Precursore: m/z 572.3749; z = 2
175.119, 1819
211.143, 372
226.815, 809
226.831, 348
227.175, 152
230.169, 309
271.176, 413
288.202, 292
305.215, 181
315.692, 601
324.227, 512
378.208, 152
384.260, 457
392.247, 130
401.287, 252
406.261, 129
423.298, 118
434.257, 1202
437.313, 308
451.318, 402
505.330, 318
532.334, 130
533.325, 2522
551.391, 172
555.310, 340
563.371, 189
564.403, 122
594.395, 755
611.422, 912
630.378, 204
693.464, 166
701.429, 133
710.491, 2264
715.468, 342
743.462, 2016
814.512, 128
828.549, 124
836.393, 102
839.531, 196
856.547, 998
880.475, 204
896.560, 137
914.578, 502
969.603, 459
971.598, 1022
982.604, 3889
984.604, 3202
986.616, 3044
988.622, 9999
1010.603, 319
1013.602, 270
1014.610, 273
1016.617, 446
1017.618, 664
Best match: [TMTpro]-EVPILLR
Probability correct: 90%
Other contenders: [TMTpro]-EVPIILR - 10%
Modifications: a TMTpro tag on the N-terminus; Formula: C47[13C]7H95N11[15N]2O13; Theoretical neutral mass: 1142.7348 Da; Bonds covered: 6 of 6; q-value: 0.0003; Residues whose order the peaks leave open: none
Fragment matches, taking the likeliest candidate:
- y1, 175.119
- y2-NH3, 271.176
- y2, 288.202
- whole tag, 305.215
- internal PIL, 324.227
- y3-NH3, 384.260
- y3, 401.287
- a1, 406.261
- internal VPIL, 423.298
- b1, 434.257
- internal PILL, 437.313
- a2, 505.330
- b2, 533.325
- precursor-H2O 2+, 563.371
- y5-NH3, 594.395
- y5, 611.422
- b3, 630.378
- y6-NH3, 693.464
- y6, 710.491
- a4, 715.468
- b4, 743.462
- a5, 828.549
- b5, 856.547

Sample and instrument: Proteins were proteolysed with trypsin. MS used: Orbitrap Fusion Lumos.